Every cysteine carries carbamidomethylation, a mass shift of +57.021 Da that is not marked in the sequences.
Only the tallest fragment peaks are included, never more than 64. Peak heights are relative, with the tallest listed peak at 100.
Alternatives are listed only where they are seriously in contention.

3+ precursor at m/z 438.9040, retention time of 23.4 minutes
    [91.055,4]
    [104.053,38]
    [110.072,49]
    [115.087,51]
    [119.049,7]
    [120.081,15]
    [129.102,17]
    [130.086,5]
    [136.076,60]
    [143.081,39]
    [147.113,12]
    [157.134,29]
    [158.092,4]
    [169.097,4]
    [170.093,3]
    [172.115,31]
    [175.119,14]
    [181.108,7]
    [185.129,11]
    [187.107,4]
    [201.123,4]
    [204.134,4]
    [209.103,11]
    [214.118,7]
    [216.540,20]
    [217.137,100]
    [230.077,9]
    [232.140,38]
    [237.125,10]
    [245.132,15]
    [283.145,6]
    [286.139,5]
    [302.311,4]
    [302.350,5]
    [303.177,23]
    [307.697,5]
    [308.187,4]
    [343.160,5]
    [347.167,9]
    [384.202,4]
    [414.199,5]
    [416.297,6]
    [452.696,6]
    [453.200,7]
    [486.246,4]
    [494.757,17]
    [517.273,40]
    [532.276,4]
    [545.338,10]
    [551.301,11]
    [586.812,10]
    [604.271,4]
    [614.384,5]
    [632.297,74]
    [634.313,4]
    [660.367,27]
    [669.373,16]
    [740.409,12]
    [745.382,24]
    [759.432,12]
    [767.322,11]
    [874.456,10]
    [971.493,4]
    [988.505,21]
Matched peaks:
115.087 a(2)
129.102 y(1)-H2O
130.086 y(1)-NH3
143.081 b(2)
147.113 y(1)
214.118 b(3)
343.160 internal-LND
414.199 internal-ALND
416.297 y(3)
486.246 y(8)-NH3++
494.757 y(8)++
545.338 y(4)
551.301 y(9)++
586.812 y(10)++
660.367 y(5)
759.432 y(6)
874.456 y(7)
988.505 y(8)
Match: AAALNDVDEIRK (confidence 99%)
Chemical formula: C55H95N17O20
Precursor error: -2.9 ppm
Intensity explained: 26%
Precursor neutral mass: 1313.690 Da
Residues whose order the peaks leave open: I10-R11
Likely also present: MLDGIDGR (2+), giving y(1) 175.119, y(2) 232.140, b(2) 245.132, y(3) 347.167, y(5) 517.273, y(6) 632.297, y(7) 745.382

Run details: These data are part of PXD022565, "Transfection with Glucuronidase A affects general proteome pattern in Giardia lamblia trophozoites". Sample species: Giardia duodenalis assemblage B. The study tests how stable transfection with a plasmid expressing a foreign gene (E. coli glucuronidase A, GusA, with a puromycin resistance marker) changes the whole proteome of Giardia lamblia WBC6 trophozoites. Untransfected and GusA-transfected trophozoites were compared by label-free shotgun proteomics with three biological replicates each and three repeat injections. The sample: strain: WBC6; material: trophozoites; genotype: wild type (untransfected); medium: modified TYI-S-33. The digesting enzyme was trypsin. For these measurements the instrument was Q Exactive HF and fragmentation was done by HCD.